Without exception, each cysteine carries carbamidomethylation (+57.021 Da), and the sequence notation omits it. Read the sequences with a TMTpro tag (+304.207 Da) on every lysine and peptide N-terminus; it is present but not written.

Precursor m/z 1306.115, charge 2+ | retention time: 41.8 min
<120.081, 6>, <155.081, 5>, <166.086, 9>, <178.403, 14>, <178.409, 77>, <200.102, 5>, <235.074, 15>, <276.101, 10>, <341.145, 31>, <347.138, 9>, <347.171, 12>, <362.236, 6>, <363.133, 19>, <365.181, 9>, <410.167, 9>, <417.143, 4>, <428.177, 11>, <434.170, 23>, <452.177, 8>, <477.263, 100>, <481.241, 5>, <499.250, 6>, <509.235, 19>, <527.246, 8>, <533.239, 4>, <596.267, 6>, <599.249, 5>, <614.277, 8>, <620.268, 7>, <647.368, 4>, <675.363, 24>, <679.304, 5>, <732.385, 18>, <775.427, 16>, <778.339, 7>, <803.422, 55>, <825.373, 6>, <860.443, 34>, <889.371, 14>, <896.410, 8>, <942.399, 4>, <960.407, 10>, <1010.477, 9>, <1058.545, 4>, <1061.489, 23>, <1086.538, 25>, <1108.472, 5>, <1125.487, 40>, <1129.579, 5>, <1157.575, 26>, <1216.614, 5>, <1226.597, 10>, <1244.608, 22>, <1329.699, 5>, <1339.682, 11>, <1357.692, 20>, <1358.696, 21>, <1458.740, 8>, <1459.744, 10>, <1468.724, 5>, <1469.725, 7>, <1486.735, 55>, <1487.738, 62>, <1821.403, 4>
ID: GDPTGAGPEASLEPGADSVSM(+15.99)QAF, fairly high
Elemental formula: C104[13C]7H172N26[15N]2O42S
Monoisotopic mass: 2610.2080 Da
Bonds covered: 14 of 23
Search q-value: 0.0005
Measured neutral mass: 2610.215 Da
Termini: one end was not made by the enzyme
Fragment matches: 166.086: y1; 365.181: y3; 599.249: y5; 1125.487: y11; 362.236: b1; 477.263: b2; 675.363: b4; 732.385: b5; 803.422: b6; 860.443: b7; 1086.538: b9; 1157.575: b10; 1244.608: b11; 1357.692: b12; 1486.735: b13; 347.171: y3-H2O; 1061.489: y11-CH4SO; 1226.597: b11-H2O; 1339.682: b12-H2O; 1468.724: b13-H2O; 647.368: a4; 775.427: a6; 1058.545: a9; 1129.579: a10; 1216.614: a11; 1329.699: a12; 1458.740: a13; 155.081: int GP; 200.102: int QA; 235.074: int SM(+15.99); 276.101: int M(+15.99)Q; 341.145: int PGAD; 347.138: int M(+15.99)QA; 363.133: int SM(+15.99)Q; 428.177: int PGADS; 434.170: int SM(+15.99)QA; 481.241: int PTGAGP; 527.246: int PGADSV; 120.081: F immonium; 1358.696: b12 M+1; 1459.744: a13 M+1; 1469.725: b13-H2O M+1; 1487.738: b13 M+1

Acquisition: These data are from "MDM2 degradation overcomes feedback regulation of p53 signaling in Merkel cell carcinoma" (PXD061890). Sample: Homo sapiens. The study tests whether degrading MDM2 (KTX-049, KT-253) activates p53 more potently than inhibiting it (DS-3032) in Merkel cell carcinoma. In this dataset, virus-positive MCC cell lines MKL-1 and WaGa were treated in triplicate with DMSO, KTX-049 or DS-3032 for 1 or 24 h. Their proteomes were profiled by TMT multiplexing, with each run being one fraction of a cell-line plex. Protein cleavage by trypsin. Instrument: Orbitrap Fusion Lumos; fragmentation: HCD.